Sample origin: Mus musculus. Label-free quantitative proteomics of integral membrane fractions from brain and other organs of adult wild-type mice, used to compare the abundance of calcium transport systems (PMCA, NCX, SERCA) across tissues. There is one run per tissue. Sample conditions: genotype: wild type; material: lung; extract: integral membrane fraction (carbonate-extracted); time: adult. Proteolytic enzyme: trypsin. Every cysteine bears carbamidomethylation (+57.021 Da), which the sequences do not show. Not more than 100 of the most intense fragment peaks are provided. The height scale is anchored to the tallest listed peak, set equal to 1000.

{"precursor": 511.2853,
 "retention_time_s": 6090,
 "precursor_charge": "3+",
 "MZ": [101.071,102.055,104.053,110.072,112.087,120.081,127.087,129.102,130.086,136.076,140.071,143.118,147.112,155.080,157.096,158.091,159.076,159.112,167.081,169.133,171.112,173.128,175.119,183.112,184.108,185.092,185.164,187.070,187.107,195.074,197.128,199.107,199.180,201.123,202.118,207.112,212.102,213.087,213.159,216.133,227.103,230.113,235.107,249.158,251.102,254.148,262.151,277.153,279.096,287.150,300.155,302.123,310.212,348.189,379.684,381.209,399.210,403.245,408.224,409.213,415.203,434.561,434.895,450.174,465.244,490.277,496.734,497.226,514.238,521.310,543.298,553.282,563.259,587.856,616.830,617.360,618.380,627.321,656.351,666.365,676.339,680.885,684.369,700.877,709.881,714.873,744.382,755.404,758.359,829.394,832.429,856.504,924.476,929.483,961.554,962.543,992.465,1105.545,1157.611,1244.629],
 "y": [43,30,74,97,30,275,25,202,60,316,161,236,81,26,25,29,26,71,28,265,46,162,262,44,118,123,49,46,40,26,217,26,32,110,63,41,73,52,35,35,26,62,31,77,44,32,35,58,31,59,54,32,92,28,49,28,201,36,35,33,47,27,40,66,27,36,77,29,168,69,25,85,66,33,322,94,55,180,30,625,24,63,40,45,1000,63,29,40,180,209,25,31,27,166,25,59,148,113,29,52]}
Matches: {"LSVFRPGVLLCDR": 0.99}
Mods: only the fixed ones
Protein's organism: Mus musculus
Measured neutral mass: 1530.834 Da
Marked peaks:
175.119 y1
450.174 y3
563.259 y4
676.339 y5
832.429 y7
929.483 y8
465.244 y8(2+)
543.298 y9(2+)
616.830 y10(2+)
666.365 y11(2+)
709.881 y12(2+)
201.123 b2
856.504 b8
158.091 y1-17
700.877 y12-18(2+)
183.112 b2-18
173.128 a2
254.148 int(PGV)
403.245 int(VFR)
490.277 int(SVFR)
112.087 Imm-R-17
120.081 Imm-F
Probable co-eluting peptide: QTPVLYAMLDHSR/3 at m/z 510.93, with b2 230.113, y2 262.151, y3 399.210, y4 514.238, y5 627.321, y6 758.359, y7 829.394, y8 992.465, y9 1105.545